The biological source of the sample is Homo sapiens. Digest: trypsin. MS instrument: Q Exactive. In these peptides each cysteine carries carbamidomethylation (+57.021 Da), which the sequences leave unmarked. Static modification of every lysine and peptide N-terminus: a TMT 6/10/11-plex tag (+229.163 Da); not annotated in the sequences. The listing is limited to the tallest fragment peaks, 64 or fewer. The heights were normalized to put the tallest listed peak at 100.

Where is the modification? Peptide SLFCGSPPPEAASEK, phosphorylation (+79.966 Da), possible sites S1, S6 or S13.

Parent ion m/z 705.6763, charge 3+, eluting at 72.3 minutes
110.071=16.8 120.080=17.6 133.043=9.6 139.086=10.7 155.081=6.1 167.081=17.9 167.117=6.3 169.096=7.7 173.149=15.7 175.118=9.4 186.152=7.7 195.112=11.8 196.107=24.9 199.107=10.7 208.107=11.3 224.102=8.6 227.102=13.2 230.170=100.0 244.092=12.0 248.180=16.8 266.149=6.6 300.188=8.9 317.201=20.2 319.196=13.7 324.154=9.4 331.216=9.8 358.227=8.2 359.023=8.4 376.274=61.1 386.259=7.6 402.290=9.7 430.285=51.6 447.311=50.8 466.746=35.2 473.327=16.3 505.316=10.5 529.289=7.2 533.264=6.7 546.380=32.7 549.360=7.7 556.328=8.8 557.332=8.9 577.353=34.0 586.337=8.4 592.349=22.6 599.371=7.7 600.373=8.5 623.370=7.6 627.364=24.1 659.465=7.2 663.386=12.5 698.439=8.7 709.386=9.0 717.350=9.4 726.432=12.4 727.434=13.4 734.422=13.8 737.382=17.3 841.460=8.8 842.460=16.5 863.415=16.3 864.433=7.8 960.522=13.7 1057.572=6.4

The observation of b(1) at 317.201, b(2) at 430.285 and b(3) at 577.353 is consistent with S6 and inconsistent with S1. y(3) at 592.349, y(5) at 734.422 and y(7) at 960.522: consistent with S6, not with S13. The site of modification is S6; the peptide is SLFCGS[Phospho]PPPEAASEK.

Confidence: secure
Annotation: 120.080 -> Imm-F, 133.043 -> Imm-C(cam), 230.170 -> intact tag, 317.201 -> b(1), 324.154 -> internal PPE, 376.274 -> y(1), 402.290 -> a(2), 430.285 -> b(2), 505.316 -> y(2), 529.289 -> y(8)²⁺, 549.360 -> a(3), 577.353 -> b(3), 592.349 -> y(3), 663.386 -> y(4), 709.386 -> a(4), 734.422 -> y(5), 737.382 -> b(4), 960.522 -> y(7), 1057.572 -> y(8)